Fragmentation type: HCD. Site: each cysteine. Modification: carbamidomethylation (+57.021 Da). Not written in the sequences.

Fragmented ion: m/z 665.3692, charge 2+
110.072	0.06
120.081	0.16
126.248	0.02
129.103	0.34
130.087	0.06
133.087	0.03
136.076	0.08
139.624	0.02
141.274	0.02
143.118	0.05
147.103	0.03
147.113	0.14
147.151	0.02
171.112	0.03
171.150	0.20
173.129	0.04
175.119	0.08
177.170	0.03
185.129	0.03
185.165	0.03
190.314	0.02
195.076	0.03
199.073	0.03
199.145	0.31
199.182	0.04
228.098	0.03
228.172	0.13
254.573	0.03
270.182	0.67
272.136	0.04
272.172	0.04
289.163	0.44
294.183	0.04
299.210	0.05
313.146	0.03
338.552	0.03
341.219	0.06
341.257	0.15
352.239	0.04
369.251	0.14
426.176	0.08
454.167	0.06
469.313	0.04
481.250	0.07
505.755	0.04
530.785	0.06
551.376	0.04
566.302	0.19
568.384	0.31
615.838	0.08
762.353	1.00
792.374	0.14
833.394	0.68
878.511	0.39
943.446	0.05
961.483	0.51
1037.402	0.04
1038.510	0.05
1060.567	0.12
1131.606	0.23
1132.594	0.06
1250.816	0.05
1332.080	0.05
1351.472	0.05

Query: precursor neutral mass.
1328.724 Da. Working: subtract the proton mass 1.00728 from the m/z, then multiply by 2.

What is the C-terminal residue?
Arginine (R)

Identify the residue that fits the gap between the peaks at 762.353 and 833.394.
Difference 71.041, in line with alanine (A) (residue mass 71.037).

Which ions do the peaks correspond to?
175.119 → y_1
289.163 → y_2
762.353 → y_7
833.394 → y_8
961.483 → y_9
481.250 → y_9(2+)
1060.567 → y_10
530.785 → y_10(2+)
1131.606 → y_11
566.302 → y_11(2+)
615.838 → y_12(2+)
199.145 → b_2
270.182 → b_3
369.251 → b_4
568.384 → b_6
272.136 → y_2-NH3
171.150 → a_2
341.257 → a_4
143.118 → internal VA-CO
171.112 → internal VA
228.172 → internal VK
299.210 → internal AVK
120.081 → immonium F

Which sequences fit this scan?
- VVAVKAPGFGDNR (confidence 0.99)

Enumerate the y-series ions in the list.
y1, y2, y7, y8, y9, y10, y11 and y12.

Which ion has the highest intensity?
m/z 762.353 is labelled y_7, which refers to the last 7 residues (PGFGDNR), charge 1+.